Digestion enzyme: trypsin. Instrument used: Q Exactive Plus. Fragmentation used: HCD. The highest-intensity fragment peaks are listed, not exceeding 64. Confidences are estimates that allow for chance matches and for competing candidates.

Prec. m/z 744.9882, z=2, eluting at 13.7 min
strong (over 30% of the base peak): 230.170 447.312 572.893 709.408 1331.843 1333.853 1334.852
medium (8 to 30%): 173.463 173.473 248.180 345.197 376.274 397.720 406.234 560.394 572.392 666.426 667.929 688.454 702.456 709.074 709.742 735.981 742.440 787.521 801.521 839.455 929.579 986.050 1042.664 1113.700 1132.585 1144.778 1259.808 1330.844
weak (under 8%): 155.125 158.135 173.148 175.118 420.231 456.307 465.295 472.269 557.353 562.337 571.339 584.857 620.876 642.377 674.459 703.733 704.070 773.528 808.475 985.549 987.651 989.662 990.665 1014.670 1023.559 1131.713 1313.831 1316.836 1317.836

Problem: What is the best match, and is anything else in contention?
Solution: [TMT6plex]-DK[TMT6plex]VQIAK[TMT6plex]
Probability correct: 99%

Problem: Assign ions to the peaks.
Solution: 230.170 (tag ion) | 345.197 (b1) | 376.274 (y1) | 447.312 (y2) | 465.295 (b4 2+) | 557.353 (b6 2+) | 560.394 (y3) | 572.893 (y6 2+) | 674.459 (a2) | 688.454 (y4) | 702.456 (b2) | 735.981 (p-H2O 2+) | 773.528 (a3) | 787.521 (y5) | 801.521 (b3) | 929.579 (b4) | 1014.670 (a5) | 1042.664 (b5) | 1113.700 (b6) | 1144.778 (y6)

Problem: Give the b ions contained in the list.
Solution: b1, b2, b3, b4, b5 and b6.